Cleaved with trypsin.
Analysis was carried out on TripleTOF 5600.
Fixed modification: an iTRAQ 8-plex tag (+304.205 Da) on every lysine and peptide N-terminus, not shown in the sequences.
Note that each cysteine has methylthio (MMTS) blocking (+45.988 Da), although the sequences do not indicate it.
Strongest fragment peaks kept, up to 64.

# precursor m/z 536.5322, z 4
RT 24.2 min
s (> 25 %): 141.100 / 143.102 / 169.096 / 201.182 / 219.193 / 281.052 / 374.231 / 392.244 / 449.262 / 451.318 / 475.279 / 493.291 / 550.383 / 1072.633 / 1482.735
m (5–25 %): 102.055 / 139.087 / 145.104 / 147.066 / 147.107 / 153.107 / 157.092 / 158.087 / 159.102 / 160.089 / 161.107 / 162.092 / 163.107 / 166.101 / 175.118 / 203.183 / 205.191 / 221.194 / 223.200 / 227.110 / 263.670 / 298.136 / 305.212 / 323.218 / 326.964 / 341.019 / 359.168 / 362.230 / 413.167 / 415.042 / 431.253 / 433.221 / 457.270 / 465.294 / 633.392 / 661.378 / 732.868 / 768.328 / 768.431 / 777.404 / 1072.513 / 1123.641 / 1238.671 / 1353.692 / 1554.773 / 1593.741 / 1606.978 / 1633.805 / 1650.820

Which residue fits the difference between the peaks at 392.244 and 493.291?
The residue mass of threonine (T) is 101.048, which matches the gap of 101.047.

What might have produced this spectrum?
#1 STPAEDDSRDSQVK	99%

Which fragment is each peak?
102.06: imm(E)
141.10: int(PA-CO)
169.10: int(PA)
305.21: tag ion
359.17: int(DSR)
374.23: y4-H2O++
392.24: b1
413.17: int(PAED)
451.32: y1
465.29: a2
475.28: b2-H2O
493.29: b2
550.38: y2
661.38: b4
732.87: y10-H2O++
1123.64: y7
1238.67: y8
1353.69: y9
1482.74: y10
1593.74: b12
1633.81: y12-NH3
1650.82: y12